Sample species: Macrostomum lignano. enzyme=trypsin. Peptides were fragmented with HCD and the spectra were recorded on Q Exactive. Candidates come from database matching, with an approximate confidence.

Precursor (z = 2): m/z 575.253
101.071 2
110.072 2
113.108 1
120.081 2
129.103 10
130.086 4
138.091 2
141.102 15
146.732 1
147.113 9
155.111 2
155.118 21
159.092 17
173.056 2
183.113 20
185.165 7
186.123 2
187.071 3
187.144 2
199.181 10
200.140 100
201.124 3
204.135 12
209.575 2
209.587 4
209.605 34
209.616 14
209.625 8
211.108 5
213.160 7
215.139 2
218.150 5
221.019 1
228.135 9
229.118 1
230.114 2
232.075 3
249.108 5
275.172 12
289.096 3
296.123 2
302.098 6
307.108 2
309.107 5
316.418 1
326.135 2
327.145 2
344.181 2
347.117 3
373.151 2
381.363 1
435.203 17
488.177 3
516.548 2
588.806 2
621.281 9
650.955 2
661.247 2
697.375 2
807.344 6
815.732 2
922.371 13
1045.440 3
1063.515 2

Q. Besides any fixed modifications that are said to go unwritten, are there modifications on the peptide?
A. Yes - carbamidomethylation on C7.

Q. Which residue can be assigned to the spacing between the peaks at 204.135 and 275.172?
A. Observed difference: 71.037. Matching residue: alanine (A). Residue mass: 71.037.

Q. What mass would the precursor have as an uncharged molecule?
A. (m/z − 1.00728) × 2 = 1148.491 Da.

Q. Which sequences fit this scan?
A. NIDGEWC(cam)AGK (secure)

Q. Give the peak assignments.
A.
a2 200.14
W immonium 159.09
y4 435.20
y8 922.37
y3 275.17
y2 204.14
y1-H2O 129.10
y5 621.28
y1 147.11
b2 228.14
y7 807.34
internal DGE 302.10
b2-NH3 211.11
y1-NH3 130.09
internal C(cam)A 232.08
internal DGEW 488.18
internal GE 187.07
internal ID-CO 201.12
internal C(cam)AG 289.10
internal WC(cam) 347.12
internal DG 173.06
y2-H2O 186.12
b3-NH3 326.14
internal GEW 373.15
internal ID 229.12

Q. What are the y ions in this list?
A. y1, y2, y3, y4, y5, y7 and y8.

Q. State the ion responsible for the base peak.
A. The peak at m/z 200.140 comes from a2, that is, the first 2 residues (NI), charge 1+, minus CO.

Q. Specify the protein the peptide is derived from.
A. DUF3421 domain-containing protein (A0A1I8FDP9), residues 309 to 318; it is shared, with other genes numbering 1.